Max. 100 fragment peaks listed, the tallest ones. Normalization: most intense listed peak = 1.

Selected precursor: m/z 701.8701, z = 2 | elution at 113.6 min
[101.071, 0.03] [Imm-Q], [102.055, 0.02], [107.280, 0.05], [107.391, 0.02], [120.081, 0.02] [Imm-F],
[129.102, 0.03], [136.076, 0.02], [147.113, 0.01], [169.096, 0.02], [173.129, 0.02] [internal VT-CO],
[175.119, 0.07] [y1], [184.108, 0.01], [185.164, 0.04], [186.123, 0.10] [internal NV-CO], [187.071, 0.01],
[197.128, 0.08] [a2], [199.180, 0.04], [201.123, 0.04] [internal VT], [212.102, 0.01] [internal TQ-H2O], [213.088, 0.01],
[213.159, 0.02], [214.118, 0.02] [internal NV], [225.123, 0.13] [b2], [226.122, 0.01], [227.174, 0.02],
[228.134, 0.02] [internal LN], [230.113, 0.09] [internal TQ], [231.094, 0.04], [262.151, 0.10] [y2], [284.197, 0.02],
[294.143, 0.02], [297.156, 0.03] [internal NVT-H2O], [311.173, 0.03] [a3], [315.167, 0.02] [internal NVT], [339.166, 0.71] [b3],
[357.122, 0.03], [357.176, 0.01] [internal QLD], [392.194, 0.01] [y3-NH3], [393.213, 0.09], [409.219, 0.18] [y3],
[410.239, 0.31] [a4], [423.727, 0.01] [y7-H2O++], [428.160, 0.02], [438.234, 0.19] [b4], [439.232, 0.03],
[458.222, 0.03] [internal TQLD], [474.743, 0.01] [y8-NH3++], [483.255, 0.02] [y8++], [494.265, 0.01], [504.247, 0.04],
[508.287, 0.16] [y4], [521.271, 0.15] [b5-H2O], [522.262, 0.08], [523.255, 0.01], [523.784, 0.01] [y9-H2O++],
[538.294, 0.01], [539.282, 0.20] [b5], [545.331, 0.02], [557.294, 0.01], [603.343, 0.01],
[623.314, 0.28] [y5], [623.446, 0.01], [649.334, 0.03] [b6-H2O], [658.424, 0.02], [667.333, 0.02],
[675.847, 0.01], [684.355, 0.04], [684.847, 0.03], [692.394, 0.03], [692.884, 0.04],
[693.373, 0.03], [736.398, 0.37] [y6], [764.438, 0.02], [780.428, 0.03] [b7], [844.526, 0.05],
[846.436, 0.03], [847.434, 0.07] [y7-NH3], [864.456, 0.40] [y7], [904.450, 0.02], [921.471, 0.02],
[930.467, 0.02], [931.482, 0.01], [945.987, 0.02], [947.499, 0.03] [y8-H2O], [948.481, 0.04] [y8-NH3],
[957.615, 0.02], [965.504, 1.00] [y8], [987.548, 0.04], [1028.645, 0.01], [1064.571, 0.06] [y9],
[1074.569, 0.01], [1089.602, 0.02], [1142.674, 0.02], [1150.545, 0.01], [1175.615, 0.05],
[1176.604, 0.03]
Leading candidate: (pyro)-QLNVTQLDVFSR (confidence 99%)
Theoretical neutral mass: 1401.7252 Da
Error: +0.3 ppm
Bonds covered: 10 of 11
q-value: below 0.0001
Measured neutral mass: 1401.726 Da

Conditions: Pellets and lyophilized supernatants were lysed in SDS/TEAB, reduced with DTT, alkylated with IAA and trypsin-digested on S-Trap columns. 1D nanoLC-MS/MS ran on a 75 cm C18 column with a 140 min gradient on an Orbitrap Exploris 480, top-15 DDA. Protease: trypsin. The peptide ions were fragmented by HCD; the mass spectrometer was Orbitrap Exploris 480.